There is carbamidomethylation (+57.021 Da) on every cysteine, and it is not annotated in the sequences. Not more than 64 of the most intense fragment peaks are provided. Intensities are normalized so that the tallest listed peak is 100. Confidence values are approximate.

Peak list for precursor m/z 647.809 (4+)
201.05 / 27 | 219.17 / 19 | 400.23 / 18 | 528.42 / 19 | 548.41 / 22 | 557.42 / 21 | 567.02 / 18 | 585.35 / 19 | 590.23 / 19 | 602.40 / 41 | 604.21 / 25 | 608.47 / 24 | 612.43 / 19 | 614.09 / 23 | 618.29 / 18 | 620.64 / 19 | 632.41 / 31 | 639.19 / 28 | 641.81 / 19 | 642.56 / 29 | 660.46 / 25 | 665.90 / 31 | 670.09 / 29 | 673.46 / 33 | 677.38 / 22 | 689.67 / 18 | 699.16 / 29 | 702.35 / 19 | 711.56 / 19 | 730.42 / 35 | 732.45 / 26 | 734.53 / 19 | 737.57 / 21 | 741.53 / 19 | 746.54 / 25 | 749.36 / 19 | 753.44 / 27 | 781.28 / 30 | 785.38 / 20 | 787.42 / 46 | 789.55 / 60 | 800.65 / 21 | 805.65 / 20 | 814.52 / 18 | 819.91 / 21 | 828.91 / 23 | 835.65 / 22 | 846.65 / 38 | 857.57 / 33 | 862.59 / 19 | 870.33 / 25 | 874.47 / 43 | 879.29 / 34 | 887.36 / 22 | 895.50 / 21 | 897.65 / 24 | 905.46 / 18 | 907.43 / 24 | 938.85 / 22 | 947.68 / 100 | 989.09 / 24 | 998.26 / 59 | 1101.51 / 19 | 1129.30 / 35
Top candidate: MSLDFTSDNPQHNGGISNATTPKR
Match probability: 99%
Molecular formula: C107H170N34O39S | Theoretical neutral mass: 2587.2085 Da | Intensity explained: 42% | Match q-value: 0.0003 | From protein: Endophilin-A1 isoform X2 (SH3GL2, A0ABM5FRX4) | Species: Pogona vitticeps | Neutral mass: 2587.207 Da | Residues whose order the peaks leave open: D4-F5, S7-D8, P10-H12, G14-I16, P22-K23
Explained peaks: 201.05 is b2-18 or y3(2+), 219.17 is b2, 400.23 is y3, 585.35 is y5-17, 602.40 is y5, 608.47 is y12(2+), 632.41 is y18(3+), 665.90 is y19(3+), 673.46 is y6, 787.42 is y7, 789.55 is y15(2+), 805.65 is b23(3+), 819.91 is y23(3+), 846.65 is y16(2+), 874.47 is y8, 879.29 is b8-18, 947.68 is y18(2+), 998.26 is y19(2+), 1101.51 is y11, 1129.30 is y21(2+)

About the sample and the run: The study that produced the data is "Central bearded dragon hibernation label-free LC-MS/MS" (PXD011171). The sample was sourced from Pogona vitticeps. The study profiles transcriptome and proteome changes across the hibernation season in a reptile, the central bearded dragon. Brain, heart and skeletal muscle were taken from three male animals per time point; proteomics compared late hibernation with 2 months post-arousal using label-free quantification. The digestion used trypsin. Instrument for these spectra: Orbitrap Fusion Lumos. Fragment tolerance: 0.5 m/z.